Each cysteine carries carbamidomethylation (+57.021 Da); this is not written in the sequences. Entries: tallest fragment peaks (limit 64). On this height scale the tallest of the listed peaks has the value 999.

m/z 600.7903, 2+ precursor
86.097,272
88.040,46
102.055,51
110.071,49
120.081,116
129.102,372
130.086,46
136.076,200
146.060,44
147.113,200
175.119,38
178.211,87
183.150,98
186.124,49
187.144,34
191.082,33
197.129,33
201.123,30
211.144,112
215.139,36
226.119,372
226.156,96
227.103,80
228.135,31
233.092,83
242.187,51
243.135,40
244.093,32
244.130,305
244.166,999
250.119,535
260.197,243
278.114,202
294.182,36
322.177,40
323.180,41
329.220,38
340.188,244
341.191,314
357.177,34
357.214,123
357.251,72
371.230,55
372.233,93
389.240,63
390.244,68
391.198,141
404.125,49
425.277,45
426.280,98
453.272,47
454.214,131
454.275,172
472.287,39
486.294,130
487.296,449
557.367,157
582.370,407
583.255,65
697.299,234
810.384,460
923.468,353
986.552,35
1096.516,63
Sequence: NYIINECFK
How sure: almost certain
PTMs: only the fixed ones; Molecular formula: C54H81N13O16S; Theoretical neutral mass: 1199.5645 Da; Precursor error: +1.3 ppm; Precursor neutral mass: 1199.566 Da; Stretches of unproven order: N1-Y2
Peaks accounted for:
147.113: y1+ +K
294.182: y2+ +F
454.214: y3+ +C
583.255: y4+ +E
697.299: y5+ +N
810.384: y6+ +I
923.468: y7+ +I
278.114: b2+ +NY
391.198: b3+ +I
129.102: y1-H2O+
130.086: y1-NH3+
250.119: a2+
357.177: INE internal
390.244: YII internal
404.125: NEC internal
86.097: L/I immonium
102.055: E immonium
120.081: F immonium
136.076: Y immonium

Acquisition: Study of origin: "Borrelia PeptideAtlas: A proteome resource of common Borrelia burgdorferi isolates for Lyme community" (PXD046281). The sample material stems from Borreliella burgdorferi. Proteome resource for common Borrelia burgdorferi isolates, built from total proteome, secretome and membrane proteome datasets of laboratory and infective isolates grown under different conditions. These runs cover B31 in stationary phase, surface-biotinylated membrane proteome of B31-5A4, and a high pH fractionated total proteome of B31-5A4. Sample conditions: run type: fraction series; strain: B31-5A4; extract: total proteome, high pH reversed-phase fractionation; fraction: fraction 1.